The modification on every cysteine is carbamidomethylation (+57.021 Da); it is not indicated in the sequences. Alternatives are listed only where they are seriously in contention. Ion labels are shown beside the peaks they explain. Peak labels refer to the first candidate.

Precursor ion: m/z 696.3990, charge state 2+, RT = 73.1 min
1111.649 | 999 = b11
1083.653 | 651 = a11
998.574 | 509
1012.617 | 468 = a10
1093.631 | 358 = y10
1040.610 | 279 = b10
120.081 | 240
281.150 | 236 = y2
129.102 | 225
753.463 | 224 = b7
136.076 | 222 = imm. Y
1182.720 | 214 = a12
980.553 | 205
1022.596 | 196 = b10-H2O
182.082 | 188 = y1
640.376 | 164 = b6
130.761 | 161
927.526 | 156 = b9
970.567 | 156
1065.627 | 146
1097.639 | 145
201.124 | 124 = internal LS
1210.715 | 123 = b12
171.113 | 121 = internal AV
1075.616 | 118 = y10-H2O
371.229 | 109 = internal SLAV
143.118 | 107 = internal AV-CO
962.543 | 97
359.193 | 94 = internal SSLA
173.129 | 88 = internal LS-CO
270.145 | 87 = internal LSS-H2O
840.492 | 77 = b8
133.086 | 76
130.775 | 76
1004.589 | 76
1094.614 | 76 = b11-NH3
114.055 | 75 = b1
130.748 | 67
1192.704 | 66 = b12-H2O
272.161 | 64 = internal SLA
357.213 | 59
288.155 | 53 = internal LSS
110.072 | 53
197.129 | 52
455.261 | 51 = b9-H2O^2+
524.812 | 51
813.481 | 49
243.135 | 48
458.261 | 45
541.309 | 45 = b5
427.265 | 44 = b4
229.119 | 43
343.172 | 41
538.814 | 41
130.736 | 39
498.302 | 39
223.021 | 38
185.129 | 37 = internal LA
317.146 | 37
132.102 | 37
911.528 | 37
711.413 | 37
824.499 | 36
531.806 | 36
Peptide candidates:
1. (+42.01)-AGKKNVLSSLAVY [highly likely]
Backbone bonds with an ion: 11 of 12
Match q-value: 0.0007
Protein match: SAP30-binding protein (SAP30BP, Q9UHR5)
Protein's organism: Homo sapiens
Observed mass: 1390.783 Da

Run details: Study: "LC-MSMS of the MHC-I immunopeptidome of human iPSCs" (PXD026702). This one is from Homo sapiens. The sample: strain: Fibro-iPSC; material: cells; treatment: untreated; extract: MHC class I immunoprecipitation (W6/32). Undigested sample; no protease applied. Instrument for these spectra: Q Exactive HF.